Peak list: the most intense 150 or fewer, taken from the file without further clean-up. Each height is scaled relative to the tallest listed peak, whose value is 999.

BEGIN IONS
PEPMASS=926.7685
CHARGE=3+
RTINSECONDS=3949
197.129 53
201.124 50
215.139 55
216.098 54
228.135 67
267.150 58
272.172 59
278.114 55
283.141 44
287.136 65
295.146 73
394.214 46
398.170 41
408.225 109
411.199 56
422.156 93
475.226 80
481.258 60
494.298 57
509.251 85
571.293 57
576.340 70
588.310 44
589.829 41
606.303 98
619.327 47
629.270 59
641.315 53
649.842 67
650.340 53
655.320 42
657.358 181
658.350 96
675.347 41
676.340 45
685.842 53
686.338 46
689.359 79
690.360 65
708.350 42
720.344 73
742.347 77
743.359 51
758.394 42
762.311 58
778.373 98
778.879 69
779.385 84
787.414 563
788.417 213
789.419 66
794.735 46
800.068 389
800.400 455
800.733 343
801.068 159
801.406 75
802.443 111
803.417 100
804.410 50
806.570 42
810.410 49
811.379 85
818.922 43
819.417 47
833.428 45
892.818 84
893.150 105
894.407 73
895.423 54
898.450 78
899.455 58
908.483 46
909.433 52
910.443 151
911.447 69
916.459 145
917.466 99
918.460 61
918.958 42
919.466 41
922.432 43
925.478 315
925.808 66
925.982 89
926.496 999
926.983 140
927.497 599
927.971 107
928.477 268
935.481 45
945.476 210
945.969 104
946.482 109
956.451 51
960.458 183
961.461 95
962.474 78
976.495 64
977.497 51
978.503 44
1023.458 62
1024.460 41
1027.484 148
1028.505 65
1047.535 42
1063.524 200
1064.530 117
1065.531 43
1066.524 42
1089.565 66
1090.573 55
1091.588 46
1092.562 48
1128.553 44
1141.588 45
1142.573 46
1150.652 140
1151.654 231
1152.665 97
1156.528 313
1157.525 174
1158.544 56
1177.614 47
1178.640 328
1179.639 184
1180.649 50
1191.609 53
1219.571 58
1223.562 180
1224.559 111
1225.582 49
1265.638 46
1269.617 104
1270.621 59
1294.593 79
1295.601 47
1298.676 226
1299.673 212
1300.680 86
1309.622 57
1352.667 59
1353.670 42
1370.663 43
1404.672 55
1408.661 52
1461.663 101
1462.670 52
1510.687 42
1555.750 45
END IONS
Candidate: AYHEQLS[Formyl]VAEITNAC[Carbamidomethyl]FEPANQMVK
Probability: 0.60
Other candidates: another sequence or form (0.40)
Measured neutral mass: 2777.284 Da
Explained peaks:
ion	m/z
y7	787.41
b10	1156.53
y7 isotope	788.42
y9	1063.52
y10	1223.56
b10 isotope	1157.53
b9	1027.48
y8	916.46
y9 isotope	1064.53
y10 isotope	1224.56
b11	1269.62
y8 isotope	917.47
b14 2+	778.37
b14 2+ 2nd isotope	779.39
y11	1294.59
y8-H2O	898.45
b6	742.35
b14 2+ isotope	778.88
y7 2nd isotope	789.42
int. TNA	287.14
b11 isotope	1270.62
b12-H2O	1352.67
b5	629.27
y8-H2O isotope	899.46
int. PANQ	411.20
b12 2+	685.84
y12	1408.66
b8	956.45
y5	619.33
y11 isotope	1295.60
b12 2+ isotope	686.34
y7 2+	394.21
b14	1555.75
int. PAN	283.14
y9 2nd isotope	1065.53
b12	1370.66
b12-H2O isotope	1353.67

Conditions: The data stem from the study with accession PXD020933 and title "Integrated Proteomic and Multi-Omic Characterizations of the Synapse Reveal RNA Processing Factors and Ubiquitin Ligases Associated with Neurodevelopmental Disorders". Organisms in this study: Homo sapiens and Mus musculus. Experimental condition: strain: hiPSC-derived induced neurons; material: induced neurons; time: 3 weeks; extract: postsynaptic density fraction. Protease: trypsin. Instrument: Q Exactive; fragmentation: HCD.